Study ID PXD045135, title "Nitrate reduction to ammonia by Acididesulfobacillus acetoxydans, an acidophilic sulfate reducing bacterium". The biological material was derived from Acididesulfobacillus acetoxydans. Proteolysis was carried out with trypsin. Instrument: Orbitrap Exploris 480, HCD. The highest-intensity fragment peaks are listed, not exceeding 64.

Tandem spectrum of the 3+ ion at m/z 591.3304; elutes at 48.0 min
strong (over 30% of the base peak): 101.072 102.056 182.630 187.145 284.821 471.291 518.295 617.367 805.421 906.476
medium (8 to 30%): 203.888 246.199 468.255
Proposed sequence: TLQPLAEITGMVTELR
Est. probability: 90%
Mods: none | Theoretical neutral mass: 1770.9550 Da | Precursor error: +8.1 ppm | Share of listed intensity explained: 68% | Source protein: Flagellar protein FliS (DEACI_2057, A0A8S0X1J3) | Organism: Acididesulfobacillus acetoxydans
Interpreted peaks: y4 at 518.295; y5 at 617.367; y7 at 805.421; y8 at 906.476; a2 at 187.145; imm Q at 101.072; imm E at 102.056